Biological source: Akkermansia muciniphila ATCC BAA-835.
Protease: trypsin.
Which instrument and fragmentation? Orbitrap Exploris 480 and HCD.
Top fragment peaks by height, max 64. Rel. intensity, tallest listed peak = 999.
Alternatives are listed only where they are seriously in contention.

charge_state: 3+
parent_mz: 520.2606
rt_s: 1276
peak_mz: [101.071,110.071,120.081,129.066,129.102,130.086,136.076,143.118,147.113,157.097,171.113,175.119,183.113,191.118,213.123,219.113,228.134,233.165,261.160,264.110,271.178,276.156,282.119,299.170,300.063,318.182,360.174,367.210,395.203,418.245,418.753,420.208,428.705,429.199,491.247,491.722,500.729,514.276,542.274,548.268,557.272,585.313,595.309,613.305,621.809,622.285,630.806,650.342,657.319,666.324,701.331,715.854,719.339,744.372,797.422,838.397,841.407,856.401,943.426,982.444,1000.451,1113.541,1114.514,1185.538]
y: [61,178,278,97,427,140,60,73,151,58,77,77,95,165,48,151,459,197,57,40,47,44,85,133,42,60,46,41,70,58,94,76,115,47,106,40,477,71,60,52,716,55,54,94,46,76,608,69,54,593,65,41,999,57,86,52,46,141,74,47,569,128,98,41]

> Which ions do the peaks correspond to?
{"y1": 147.113, "y2": 276.156, "y4": 420.208, "y5": 491.247, "y6": 622.285, "y7": 719.339, "y7^2": 360.174, "y8": 856.401, "y8^2": 428.705, "y9": 943.426, "y10": 1000.451, "y10^2": 500.729, "y11": 1113.541, "y11^2": 557.272, "y12^2": 630.806, "y13^2": 666.324, "y14^2": 715.854, "y15^2": 744.372, "b2": 129.066, "b3": 228.134, "b4": 299.170, "y1-H2O": 129.102, "y1-NH3": 130.086, "y7-H2O": 701.331, "y8-H2O": 838.397, "y10-H2O": 982.444, "y10-H2O^2": 491.722, "y11-H2O^2": 548.268, "y13-H2O^2": 657.319, "a2": 101.071, "a4": 271.178, "internal VA-CO": 143.118, "internal GV": 157.097, "internal VA": 171.113, "internal AF-CO": 191.118, "internal AF": 219.113, "internal FI-CO": 233.165, "internal FI": 261.160, "internal GSH-H2O": 264.110, "internal GSH": 282.119, "internal VAF": 318.182, "internal IGSH": 395.203, "imm(H)": 110.071, "imm(F)": 120.081}

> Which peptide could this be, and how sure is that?
AGVAFIGSHPMAGSEK, probability 99%

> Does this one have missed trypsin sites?
Zero missed sites.

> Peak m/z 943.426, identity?
Peak at m/z 943.426, assigned y9: the last 9 residues (SHPMAGSEK), charge 1+.